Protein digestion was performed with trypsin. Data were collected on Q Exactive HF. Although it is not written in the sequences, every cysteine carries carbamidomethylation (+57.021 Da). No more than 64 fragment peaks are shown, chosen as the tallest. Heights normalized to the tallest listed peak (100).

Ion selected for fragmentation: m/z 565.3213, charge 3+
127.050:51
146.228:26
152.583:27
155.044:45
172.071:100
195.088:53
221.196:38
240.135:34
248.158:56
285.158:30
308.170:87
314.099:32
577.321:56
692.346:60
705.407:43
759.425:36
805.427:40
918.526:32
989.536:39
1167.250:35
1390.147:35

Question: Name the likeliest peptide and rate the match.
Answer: GNLLGHIALIDSEITK (0.99)

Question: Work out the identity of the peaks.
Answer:
b2-NH3 155.044
b2 172.071
int(GH) 195.088
y2 248.158
b3 285.158
int(LGH) 308.170
y5 577.321
y6 692.346
b7 705.407
b8-NH3 759.425
y7 805.427
y8 918.526
y9 989.536

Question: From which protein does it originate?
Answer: Cmp-binding-factor 1 (cbf1, A0A0H2ZNW3, Streptococcus pneumoniae), residues 215 to 230.

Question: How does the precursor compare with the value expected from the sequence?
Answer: By calculation the m/z is 565.3210, which means an error of +0.6 ppm.

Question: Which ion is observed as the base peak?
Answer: The peak at m/z 172.071 is the ion b2, which here means the first 2 residues (GN), charge 1+.